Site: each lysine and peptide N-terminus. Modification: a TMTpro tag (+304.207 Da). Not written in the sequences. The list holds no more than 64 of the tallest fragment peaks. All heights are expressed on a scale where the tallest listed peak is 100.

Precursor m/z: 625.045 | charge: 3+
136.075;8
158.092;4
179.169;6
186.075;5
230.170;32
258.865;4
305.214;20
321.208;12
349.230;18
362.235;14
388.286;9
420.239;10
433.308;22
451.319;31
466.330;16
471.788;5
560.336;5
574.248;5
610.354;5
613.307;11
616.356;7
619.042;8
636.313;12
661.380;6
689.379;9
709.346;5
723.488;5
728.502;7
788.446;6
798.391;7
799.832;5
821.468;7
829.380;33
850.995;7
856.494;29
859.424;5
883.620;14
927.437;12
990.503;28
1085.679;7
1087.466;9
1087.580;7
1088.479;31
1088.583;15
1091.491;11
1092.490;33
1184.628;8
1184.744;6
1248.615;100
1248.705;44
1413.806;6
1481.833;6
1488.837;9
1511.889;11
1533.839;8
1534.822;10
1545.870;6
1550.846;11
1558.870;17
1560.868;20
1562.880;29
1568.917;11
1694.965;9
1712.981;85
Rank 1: GPTEVSDKK [90%]
Explained intensity: 19% | Protein match: UPF0729 protein C18orf32 homolog (Q91WE4) | Organism: Mus musculus | Precursor neutral mass: 1872.113 Da
Peak annotations: 305.214 is whole tag; 362.235 is b1; 433.308 is y1-H2O; 451.319 is y1; 560.336 is b3; 619.042 is precursor-H2O^3; 661.380 is a4; 689.379 is b4; 788.446 is b5; 883.620 is y2; 990.503 is b7; 1085.679 is y4; 1184.744 is y5; 1511.889 is y8

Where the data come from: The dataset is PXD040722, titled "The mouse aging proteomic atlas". The biological material was derived from Mus musculus. Experimental condition: strain: C57BL/6J; genotype: wild type; mixed in run: ages 6, 15, 24 and 30 months. Peptides were produced with trypsin as the protease. The peptides were measured on Orbitrap Fusion Lumos.